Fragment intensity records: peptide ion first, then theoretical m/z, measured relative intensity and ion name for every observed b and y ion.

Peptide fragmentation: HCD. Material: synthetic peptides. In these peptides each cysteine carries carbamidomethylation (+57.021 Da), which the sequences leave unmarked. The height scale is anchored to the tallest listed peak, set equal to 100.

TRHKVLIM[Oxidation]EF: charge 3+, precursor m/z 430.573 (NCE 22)
m=166.086 h=28 (y1)
m=258.156 h=2 (b2)
m=262.159 h=3 (b4++)
m=295.129 h=3 (y2)
m=311.693 h=2 (b5++)
m=368.235 h=4 (b6++)
m=395.215 h=2 (b3)
m=424.777 h=13 (b7++)
m=442.164 h=2 (y3)
m=498.295 h=45 (b8++)
m=562.816 h=100 (b9++)

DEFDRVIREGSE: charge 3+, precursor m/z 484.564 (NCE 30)
m=148.060 h=10 (y1)
m=235.092 h=2 (y2)
m=245.077 h=10 (b2)
m=473.259 h=8 (y8++)
m=530.773 h=17 (y9++)
m=577.258 h=5 (y5)
m=604.307 h=100 (y10++)
m=609.299 h=3 (b10++)
m=652.815 h=5 (b11++)
m=663.273 h=1 (b5)
m=668.828 h=6 (y11++)
m=690.342 h=2 (y6)

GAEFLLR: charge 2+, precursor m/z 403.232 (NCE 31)
m=129.066 h=44 (b2)
m=175.119 h=47 (y1)
m=258.108 h=9 (b3)
m=274.681 h=1 (y4++)
m=288.203 h=45 (y2)
m=401.287 h=54 (y3)
m=548.355 h=100 (y4)
m=677.398 h=72 (y5)